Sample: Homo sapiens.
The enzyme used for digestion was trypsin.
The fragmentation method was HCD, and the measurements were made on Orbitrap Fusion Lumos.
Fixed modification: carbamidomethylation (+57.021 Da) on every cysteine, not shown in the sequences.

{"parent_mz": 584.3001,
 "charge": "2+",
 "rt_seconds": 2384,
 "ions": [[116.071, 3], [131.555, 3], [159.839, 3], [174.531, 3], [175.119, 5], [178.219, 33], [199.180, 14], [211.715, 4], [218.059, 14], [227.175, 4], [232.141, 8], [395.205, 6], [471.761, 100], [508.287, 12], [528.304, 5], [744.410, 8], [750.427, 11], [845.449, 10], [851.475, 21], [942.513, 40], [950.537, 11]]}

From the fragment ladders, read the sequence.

The precursor has m/z 584.3001 and charge 2+, which gives a neutral mass of 1166.586 Da.

Reading the y ions from the C-terminus, with water plus a proton (19.018) as the start:
y1 175.119: +156.101 = R
y2 232.141: +57.022 = G
y3 395.205: +163.064 = Y
y4 508.287: +113.082 = L/I
y? 750.427: +242.140 = maybe E + L/I, or K + N; order not shown
y? 851.475: +101.048 = T
y? 950.537: +99.062 = V
Subtracting the last y ion from MH+: 217.06 = maybe C(+57.02) + G; order not shown

Reading, N- to C-terminus: [217.06 Da]VT[242.140 Da]LYGR (unresolved stretches are given as masses). Each L may be isoleucine.

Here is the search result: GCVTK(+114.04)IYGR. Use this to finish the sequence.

GC(+57.02) weighs 217.052, for the gap of 217.06.
K(+114.04) weighs 242.138, for the gap of 242.140.
Calculated mass 1166.587 Da; observed 1166.586 Da.

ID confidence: confident
Peak identities: y6 = 851.475; b2 = 218.059; y4 = 508.287; y5 = 750.427; y7 = 950.537; y2 = 232.141; y3 = 395.205; y1 = 175.119